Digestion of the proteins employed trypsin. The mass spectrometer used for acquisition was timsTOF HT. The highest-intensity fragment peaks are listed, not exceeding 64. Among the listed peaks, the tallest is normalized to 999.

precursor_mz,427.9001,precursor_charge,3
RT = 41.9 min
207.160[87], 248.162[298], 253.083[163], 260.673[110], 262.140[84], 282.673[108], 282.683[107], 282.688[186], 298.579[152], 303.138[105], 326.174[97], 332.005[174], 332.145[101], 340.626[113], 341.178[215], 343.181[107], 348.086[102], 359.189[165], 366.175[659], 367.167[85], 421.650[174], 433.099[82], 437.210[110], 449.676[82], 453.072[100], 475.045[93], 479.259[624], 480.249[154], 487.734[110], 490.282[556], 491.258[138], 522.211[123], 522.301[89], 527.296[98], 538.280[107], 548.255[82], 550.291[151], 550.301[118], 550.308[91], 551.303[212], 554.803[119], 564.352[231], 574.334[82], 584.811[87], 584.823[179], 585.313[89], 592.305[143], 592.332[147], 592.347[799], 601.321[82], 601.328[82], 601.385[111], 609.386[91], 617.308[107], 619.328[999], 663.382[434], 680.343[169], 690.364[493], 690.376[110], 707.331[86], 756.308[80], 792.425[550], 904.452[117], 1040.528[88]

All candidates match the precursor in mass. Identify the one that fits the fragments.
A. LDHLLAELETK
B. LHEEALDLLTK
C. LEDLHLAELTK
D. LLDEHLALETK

A, i.e. LDHLLAELETK.

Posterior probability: 90%
Fragment matches: 248.16 -> y2; 490.28 -> y4; 619.33 -> y5; 690.36 -> y6; 527.30 -> y9(2+); 584.81 -> y10(2+); 366.18 -> b3; 479.26 -> b4; 592.35 -> b5; 663.38 -> b6; 792.43 -> b7; 359.19 -> y3-H2O; 601.32 -> y5-H2O; 574.33 -> b5-H2O; 564.35 -> a5; 585.31 -> y10(2+) M+1